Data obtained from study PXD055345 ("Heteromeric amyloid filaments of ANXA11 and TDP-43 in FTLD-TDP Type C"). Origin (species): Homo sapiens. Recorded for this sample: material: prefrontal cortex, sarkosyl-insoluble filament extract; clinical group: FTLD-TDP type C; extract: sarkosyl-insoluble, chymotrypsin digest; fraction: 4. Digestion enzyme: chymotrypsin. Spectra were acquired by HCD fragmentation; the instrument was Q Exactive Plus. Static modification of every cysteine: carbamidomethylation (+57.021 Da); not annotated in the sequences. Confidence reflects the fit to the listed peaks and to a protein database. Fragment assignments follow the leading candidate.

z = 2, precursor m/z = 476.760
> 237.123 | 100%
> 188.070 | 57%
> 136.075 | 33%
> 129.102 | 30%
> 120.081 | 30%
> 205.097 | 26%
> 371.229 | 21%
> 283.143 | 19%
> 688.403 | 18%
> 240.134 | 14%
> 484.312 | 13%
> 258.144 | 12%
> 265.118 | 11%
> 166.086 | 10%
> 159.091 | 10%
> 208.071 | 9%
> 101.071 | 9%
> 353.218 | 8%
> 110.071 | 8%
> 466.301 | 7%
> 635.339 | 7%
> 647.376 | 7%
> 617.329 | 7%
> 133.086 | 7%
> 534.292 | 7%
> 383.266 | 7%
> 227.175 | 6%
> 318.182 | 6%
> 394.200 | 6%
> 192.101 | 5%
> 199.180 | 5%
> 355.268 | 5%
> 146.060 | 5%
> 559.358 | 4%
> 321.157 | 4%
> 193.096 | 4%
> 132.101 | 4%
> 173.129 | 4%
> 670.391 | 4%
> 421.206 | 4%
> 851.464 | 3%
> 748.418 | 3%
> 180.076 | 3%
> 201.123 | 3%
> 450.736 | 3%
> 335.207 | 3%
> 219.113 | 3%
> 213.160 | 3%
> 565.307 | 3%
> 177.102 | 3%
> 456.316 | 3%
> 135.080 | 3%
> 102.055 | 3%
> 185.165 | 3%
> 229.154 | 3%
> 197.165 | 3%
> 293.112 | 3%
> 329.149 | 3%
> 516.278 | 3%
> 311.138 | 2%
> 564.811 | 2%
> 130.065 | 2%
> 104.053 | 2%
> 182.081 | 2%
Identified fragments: 205.097 y_1 +W; 318.182 y_2 +L; 559.358 y_4 +KL; 688.403 y_5 +E; 851.464 y_6 +Y; 265.118 b_2 +TY; 635.339 b_5 +EKL; 748.418 b_6 +L; 670.391 y_5-H2O; 617.329 b_5-H2O; 237.123 a_2; 353.218 int. EKL-H2O; 355.268 int. KLL; 371.229 int. EKL; 421.206 int. YEK; 484.312 int. EKLL; 534.292 int. YEKL; 102.055 imm E; 136.075 imm Y; 159.091 imm W
ID: TYEKLLW (confidence 99%)
PTMs: none | Elemental formula: C47H69N9O12 | Intensity explained: 47% | Protein: Catenin beta-1 (CTNNB1, P35222) | Protein positions: 332-338 | Observed mass: 951.505 Da | Order not shown by the fragments: K4-L5